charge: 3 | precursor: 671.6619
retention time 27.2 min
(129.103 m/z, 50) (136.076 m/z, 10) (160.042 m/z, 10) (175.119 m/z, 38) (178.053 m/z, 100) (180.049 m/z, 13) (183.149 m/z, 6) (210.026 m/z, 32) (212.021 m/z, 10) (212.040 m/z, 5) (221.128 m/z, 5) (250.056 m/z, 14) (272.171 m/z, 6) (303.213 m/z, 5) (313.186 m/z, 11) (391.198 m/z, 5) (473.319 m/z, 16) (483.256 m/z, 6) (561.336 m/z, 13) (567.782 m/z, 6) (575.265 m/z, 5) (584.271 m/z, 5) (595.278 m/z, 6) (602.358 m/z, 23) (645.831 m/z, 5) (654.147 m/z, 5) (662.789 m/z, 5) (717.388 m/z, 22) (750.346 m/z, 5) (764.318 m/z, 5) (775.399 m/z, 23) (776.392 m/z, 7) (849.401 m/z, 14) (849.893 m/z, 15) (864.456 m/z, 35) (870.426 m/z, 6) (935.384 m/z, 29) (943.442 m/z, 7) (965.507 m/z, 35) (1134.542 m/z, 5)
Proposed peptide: KFDSNGDGNITFDEAVKR, secure
Molecular formula: C86H133N25O31; Backbone bonds with an ion: 10 of 17; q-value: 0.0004; Observed mass: 2011.964 Da; Order taken from the database: K1-D3, S4-D7, G8-N9, A15-V16
What each peak is:
175.119 y1
303.213 y2
391.198 b3
473.319 y4
483.256 y8++
575.265 b11++
602.358 y5
717.388 y6
764.318 b7
864.456 y7
935.384 b9
965.507 y8

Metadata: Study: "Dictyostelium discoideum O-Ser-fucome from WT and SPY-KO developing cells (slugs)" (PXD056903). The sample material stems from Dictyostelium discoideum. Sample conditions: strain: AX3; genotype: wild type; treatment: immunoprecipitation with anti-O-Ser-fucose antibody; extract: anti-FOS immunoprecipitate. The proteins were cleaved with trypsin. Spectra from Q Exactive Plus, fragmentation method HCD.